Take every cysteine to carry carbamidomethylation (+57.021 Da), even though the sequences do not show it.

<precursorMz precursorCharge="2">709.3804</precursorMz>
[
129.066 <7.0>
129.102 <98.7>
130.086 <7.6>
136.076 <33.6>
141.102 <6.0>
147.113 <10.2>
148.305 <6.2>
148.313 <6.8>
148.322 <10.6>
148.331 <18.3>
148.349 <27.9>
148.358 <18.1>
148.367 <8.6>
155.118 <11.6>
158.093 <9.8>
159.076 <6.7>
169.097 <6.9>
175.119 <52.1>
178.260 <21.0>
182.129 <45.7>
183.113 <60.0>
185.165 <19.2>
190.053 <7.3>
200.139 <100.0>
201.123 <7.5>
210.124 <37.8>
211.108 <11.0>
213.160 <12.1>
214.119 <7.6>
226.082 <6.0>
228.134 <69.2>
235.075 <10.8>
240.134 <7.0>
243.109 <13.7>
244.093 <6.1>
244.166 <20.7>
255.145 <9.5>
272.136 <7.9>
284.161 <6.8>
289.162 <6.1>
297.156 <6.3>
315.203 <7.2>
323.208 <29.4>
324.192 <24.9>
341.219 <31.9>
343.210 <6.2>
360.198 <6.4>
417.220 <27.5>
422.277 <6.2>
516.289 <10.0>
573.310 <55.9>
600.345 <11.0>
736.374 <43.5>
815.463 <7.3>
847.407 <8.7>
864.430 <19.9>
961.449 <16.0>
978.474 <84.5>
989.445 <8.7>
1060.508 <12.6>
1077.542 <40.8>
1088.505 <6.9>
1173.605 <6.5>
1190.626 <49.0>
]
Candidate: QVLVNQYGVGANR, probability 0.99
PTMs: none
Theoretical neutral mass: 1416.7474 Da
Precursor mass error: -0.8 ppm
Matched intensity: 63%
Bond coverage: 11 of 12
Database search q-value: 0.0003
Stretches of unproven order: Q1-V2
Peak identities: 175.119 [y1], 289.162 [y2], 360.198 [y3], 417.220 [y4], 516.289 [y5], 573.310 [y6], 736.374 [y7], 864.430 [y8], 978.474 [y9], 1077.542 [y10], 1190.626 [y11], 228.134 [b2], 341.219 [b3], 158.093 [y1-NH3], 272.136 [y2-NH3], 847.407 [y8-NH3], 961.449 [y9-NH3], 1060.508 [y10-NH3], 1173.605 [y11-NH3], 210.124 [b2-H2O], 211.108 [b2-NH3], 323.208 [b3-H2O], 324.192 [b3-NH3], 422.277 [b4-H2O], 200.139 [a2], 129.066 [internal-GA], 185.165 [internal-VL-CO], 213.160 [internal-VL], 214.119 [internal-VN], 243.109 [internal-NQ], 136.076 [immonium Y]

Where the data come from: Cleaved with trypsin. Tandem mass spectra were obtained on Orbitrap Fusion Lumos by means of HCD fragmentation.